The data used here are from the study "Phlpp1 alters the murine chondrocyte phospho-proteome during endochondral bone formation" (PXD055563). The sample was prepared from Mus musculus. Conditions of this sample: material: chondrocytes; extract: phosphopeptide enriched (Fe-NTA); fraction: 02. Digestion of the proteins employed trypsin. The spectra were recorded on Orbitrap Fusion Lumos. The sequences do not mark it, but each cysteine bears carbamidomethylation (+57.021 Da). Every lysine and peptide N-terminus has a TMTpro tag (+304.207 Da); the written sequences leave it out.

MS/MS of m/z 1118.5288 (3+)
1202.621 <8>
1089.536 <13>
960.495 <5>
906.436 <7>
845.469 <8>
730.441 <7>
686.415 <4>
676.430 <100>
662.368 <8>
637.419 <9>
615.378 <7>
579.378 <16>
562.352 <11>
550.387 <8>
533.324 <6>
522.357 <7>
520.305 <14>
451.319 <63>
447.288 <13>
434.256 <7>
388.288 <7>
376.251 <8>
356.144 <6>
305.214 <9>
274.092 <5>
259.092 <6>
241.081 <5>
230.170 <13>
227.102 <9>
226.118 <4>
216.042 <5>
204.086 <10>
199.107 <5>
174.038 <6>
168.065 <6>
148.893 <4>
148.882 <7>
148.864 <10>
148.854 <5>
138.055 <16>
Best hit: SQPIDDEIYEELPEEEEDT[Phospho]ASVK
Certainty: 45%
Next best: SQPIDDEIY[Phospho]EELPEEEEDTASVK (40%)
Positional isomers that this scan does not fully resolve.
Protein match: Src kinase-associated phosphoprotein 2 (Skap2, Q3UND0)
Residues: 252-274
Precursor neutral mass: 3352.565 Da
Marked peaks (best match):
1202.621 <8> b8
1089.536 <13> b7
960.495 <5> b6
906.436 <7> unassigned
845.469 <8> b5
730.441 <7> b4
686.415 <4> unassigned
676.430 <100> unassigned
662.368 <8> unassigned
637.419 <9> y3
615.378 <7> unassigned
579.378 <16> unassigned
562.352 <11> unassigned
550.387 <8> y2
533.324 <6> unassigned
522.357 <7> unassigned
520.305 <14> b2
451.319 <63> y1
447.288 <13> unassigned
434.256 <7> unassigned
388.288 <7> unassigned
376.251 <8> unassigned
356.144 <6> int PEE
305.214 <9> tag ion
274.092 <5> unassigned
259.092 <6> unassigned
241.081 <5> unassigned
230.170 <13> unassigned
227.102 <9> unassigned
226.118 <4> unassigned
216.042 <5> unassigned
204.086 <10> unassigned
199.107 <5> unassigned
174.038 <6> unassigned
168.065 <6> unassigned
148.893 <4> unassigned
148.882 <7> unassigned
148.864 <10> unassigned
148.854 <5> unassigned
138.055 <16> unassigned